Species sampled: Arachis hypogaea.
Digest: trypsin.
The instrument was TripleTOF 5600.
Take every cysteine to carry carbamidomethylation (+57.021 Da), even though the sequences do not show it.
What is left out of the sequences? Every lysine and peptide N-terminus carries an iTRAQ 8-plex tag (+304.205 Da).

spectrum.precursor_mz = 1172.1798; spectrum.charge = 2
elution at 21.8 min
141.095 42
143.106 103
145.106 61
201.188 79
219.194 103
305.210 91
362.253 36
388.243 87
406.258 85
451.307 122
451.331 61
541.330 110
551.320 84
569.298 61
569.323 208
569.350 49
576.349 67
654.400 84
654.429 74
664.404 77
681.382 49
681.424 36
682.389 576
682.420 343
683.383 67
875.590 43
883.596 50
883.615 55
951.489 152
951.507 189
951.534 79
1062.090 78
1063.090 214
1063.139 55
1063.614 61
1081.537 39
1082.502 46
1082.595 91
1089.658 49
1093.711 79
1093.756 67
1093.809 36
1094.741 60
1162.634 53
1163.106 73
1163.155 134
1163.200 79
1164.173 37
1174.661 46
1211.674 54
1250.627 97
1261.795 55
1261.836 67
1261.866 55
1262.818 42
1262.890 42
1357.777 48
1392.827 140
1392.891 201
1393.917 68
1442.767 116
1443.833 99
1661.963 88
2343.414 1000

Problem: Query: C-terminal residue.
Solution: Lysine (K)

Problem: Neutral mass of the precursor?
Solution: (m/z − 1.00728) × 2 = 2342.345 Da.

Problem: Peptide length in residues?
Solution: A total of 13 residues.

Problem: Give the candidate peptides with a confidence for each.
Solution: TYLPGDMPAPLKK
Match confidence: 99%
Next best: none close

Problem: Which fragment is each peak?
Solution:
mz,ion
305.210,intact tag
406.258,b1
541.330,a2
551.320,b2-H2O
569.323,b2
664.404,b3-H2O
682.420,b3
883.615,y2
951.507,b6
1093.756,y4
1163.200,precursor-H2O++
1250.627,b9
1261.836,y6
1392.891,y7
1442.767,b11-H2O
1661.963,y10

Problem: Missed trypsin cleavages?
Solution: 1 missed, following K12.

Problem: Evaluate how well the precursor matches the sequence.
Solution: Calculated m/z: 1172.1973; error: -14.9 ppm.

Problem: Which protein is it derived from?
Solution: Lipoxygenase (Ahy_B09g095845, A0A444XH89), residues 176 to 188; number of other genes with the same peptide: 1.

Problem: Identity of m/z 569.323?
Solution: At m/z 569.323 the ion is b2, which denotes the first 2 residues (TY), charge 1+.